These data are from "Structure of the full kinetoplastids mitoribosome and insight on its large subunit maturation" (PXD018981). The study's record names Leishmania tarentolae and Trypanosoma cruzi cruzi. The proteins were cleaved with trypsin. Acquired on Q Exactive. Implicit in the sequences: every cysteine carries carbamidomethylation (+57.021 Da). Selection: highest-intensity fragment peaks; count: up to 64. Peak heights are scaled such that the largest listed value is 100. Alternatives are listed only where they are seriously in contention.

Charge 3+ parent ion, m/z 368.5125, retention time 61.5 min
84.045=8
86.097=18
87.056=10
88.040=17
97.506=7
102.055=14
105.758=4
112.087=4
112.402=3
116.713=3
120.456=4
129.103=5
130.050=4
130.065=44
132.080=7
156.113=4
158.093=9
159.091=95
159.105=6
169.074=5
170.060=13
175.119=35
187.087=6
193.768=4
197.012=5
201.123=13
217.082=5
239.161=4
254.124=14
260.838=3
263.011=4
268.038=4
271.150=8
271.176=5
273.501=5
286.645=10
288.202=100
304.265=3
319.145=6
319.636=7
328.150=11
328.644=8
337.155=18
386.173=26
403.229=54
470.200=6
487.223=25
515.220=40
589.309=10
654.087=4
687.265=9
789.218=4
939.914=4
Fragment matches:
mz,ion
175.119,y1
288.202,y2
403.229,y3
589.309,y4
271.150,b2
386.173,b3
515.220,b4
158.093,y1-NH3
271.176,y2-NH3
286.645,y4-NH3^2+
254.124,b2-NH3
87.056,a1
487.223,a4
84.045,immonium E-H2O
86.097,immonium L/I
88.040,immonium D
102.055,immonium E
112.087,immonium R-NH3
159.091,immonium W
Potential peptides:
  NRDEWDLR | 99%
Modifications: none; Chemical formula: C46H70N16O16; Monoisotopic mass: 1102.5156 Da; Precursor mass error: +0.1 ppm; Matched intensity: 67%; Bonds covered: 6 of 7; Measured neutral mass: 1102.516 Da; Order not shown by the fragments: N1-R2